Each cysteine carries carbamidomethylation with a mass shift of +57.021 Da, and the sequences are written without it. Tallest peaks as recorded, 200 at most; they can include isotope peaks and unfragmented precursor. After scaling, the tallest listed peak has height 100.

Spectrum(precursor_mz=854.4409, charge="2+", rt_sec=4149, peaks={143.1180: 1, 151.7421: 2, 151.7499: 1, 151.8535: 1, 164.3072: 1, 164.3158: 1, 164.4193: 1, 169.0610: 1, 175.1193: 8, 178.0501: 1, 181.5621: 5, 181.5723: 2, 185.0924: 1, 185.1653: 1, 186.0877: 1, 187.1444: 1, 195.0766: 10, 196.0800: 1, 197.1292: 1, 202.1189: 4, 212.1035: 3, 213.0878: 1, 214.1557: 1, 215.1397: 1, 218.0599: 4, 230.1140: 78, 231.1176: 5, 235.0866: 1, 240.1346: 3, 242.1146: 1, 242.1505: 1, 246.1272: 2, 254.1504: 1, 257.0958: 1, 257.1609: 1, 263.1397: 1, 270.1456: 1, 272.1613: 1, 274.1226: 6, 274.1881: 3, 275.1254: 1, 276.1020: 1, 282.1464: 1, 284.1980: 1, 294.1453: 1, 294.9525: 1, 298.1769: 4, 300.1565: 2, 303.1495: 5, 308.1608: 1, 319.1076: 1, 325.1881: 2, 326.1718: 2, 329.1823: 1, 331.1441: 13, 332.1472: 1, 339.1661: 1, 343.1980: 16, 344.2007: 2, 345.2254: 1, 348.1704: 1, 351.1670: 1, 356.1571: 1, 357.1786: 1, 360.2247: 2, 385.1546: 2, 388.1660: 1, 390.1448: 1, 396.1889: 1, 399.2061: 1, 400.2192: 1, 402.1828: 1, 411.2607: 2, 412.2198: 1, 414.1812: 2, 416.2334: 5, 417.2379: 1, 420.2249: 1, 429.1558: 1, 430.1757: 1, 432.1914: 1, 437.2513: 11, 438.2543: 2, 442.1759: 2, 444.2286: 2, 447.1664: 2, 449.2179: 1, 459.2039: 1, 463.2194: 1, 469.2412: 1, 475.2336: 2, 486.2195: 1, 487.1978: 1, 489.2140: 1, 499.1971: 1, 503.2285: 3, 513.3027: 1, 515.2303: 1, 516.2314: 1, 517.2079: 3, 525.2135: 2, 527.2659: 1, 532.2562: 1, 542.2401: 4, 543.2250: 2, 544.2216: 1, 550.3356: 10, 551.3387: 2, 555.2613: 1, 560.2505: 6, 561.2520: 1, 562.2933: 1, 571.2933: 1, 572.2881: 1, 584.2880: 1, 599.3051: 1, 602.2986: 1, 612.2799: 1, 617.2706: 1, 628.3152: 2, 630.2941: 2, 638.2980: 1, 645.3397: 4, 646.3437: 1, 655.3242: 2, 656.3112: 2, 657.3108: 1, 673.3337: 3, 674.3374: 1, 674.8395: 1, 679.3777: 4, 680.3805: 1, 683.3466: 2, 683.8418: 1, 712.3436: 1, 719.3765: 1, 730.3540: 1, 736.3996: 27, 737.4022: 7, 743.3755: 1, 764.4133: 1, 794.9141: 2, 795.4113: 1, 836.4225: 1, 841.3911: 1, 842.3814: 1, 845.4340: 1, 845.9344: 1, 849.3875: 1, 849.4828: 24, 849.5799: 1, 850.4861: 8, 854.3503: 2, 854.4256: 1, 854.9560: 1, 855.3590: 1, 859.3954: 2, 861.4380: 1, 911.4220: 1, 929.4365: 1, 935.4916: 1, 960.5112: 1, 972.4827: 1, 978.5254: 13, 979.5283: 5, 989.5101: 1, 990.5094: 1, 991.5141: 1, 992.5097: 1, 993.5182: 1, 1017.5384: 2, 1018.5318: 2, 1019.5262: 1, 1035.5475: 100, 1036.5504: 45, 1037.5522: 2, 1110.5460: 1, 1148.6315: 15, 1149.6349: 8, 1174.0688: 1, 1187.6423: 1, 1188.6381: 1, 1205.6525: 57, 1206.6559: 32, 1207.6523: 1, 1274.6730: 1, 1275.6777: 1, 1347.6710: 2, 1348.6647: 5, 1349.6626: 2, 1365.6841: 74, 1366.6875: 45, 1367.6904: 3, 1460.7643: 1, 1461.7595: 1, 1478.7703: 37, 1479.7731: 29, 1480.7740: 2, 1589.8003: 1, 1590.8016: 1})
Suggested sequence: TQICGIGEIGEIYVR [99%]
Chemical formula: C74H122N20O24S
Monoisotopic mass: 1706.8662 Da
Error: +0.6 ppm
Intensity explained: 86%
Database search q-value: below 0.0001
Protein's organism: Saccharomyces cerevisiae
Neutral mass: 1706.867 Da
Residues whose order the peaks leave open: T1-Q2
Interpreted peaks: 175.1193 y1, 202.1189 a2, 212.1035 b2-H2O, 213.0878 b2-NH3, 214.1557 int QI-CO, 218.0599 int CG, 230.1140 b2, 231.1176 b2 isotope, 242.1505 int QI, 246.1272 int IC-CO, 257.1609 y2-NH3, 263.1397 int YV, 274.1226 int IC, 274.1881 y2, 275.1254 int IC isotope, 282.1464 int IGE-H2O, 300.1565 int IGE, 325.1881 b3-H2O, 326.1718 b3-NH3, 331.1441 int ICG, 332.1472 int ICG isotope, 343.1980 b3, 344.2007 b3 isotope, 357.1786 int GIGE, 388.1660 int CGIG, 402.1828 int QIC, 420.2249 y3-NH3, 437.2513 y3, 438.2543 y3 isotope, 444.2286 int ICGI, 459.2039 int QICG, 463.2194 int GEIY, 475.2336 a4, 503.2285 b4, 532.2562 a5, 542.2401 b5-H2O, 543.2250 b5-NH3, 550.3356 y4, 551.3387 y4 isotope, 560.2505 b5, 561.2520 b5 isotope, 645.3397 a6, 646.3437 a6 isotope, 655.3242 b6-H2O, 656.3112 b6-NH3, 657.3108 b6-NH3 isotope, 673.3337 b6, 674.3374 b6 isotope, 679.3777 y5, 680.3805 y5 isotope, 683.3466 y12 2+, 683.8418 y12 2+ isotope, 712.3436 b7-H2O, 719.3765 y6-NH3, 730.3540 b7, 736.3996 y6, 737.4022 y6 isotope, 794.9141 y14-H2O 2+, 795.4113 y14-H2O 2+ isotope, 841.3911 b8-H2O, 845.4340 p-H2O 2+, 845.9344 p-NH3 2+, 849.4828 y7, 850.4861 y7 isotope, 859.3954 b8, 960.5112 y8-H2O, 972.4827 b9, 978.5254 y8, 979.5283 y8 isotope, 1017.5384 y9-H2O, 1035.5475 y9, 1036.5504 y9 isotope, 1037.5522 y9 2nd isotope, 1148.6315 y10, 1149.6349 y10 isotope, 1187.6423 y11-H2O, 1188.6381 y11-H2O isotope, 1205.6525 y11, 1206.6559 y11 isotope, 1207.6523 y11 2nd isotope, 1347.6710 y12-H2O, 1348.6647 y12-NH3, 1349.6626 y12-NH3 isotope, 1365.6841 y12, 1366.6875 y12 isotope, 1367.6904 y12 2nd isotope, 1460.7643 y13-H2O, 1461.7595 y13-H2O isotope, 1478.7703 y13, 1479.7731 y13 isotope, 1480.7740 y13 2nd isotope, 1589.8003 y14-NH3, 1590.8016 y14-NH3 isotope

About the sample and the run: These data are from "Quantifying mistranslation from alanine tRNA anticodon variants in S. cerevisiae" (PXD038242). Source organism: Saccharomyces cerevisiae. Recorded for this sample: material: cells; medium: medium lacking leucine and uracil. Cleaved with trypsin. Note that the data were acquired on Orbitrap Eclipse with HCD fragmentation.